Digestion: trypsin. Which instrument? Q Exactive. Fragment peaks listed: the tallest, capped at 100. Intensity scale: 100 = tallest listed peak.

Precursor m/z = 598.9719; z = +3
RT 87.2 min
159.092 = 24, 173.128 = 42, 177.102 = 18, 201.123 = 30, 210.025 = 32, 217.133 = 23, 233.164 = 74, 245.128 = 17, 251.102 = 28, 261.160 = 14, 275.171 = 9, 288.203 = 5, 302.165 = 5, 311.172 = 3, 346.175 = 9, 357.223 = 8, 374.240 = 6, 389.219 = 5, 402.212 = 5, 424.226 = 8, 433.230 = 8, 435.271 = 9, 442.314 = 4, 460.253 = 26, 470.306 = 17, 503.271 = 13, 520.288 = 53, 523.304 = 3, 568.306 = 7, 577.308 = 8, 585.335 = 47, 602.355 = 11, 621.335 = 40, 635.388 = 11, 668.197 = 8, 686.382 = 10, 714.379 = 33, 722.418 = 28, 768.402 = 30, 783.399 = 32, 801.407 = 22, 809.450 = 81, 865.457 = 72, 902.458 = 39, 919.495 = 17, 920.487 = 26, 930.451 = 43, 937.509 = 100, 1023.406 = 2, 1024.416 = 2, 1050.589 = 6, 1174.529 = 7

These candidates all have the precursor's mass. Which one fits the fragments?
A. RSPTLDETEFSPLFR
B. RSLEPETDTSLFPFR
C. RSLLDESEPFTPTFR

RSLLDESEPFTPTFR, listed as C.

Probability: 99%
Explained peaks: 302.165: y5-H2O 2+ | 311.172: y5 2+ | 346.175: internal PFT | 357.223: b3 | 424.226: y7-H2O 2+ | 433.230: y7 2+ | 442.314: a4 | 470.306: b4 | 520.288: y4 | 568.306: b5-NH3 | 585.335: b5 | 621.335: y5 | 686.382: a6 | 714.379: b6 | 768.402: y6 | 783.399: b7-H2O | 801.407: b7 | 865.457: y7 | 902.458: a8 | 930.451: b8
Apparently also in the isolation window: FIQSSISFLR, charge 2, m/z 599.33; its peaks: 261.160: b2 | 288.203: y2 | 389.219: b3 | 435.271: y3 | 635.388: y5 | 722.418: y6 | 809.450: y7 | 937.509: y8 | 1050.589: y9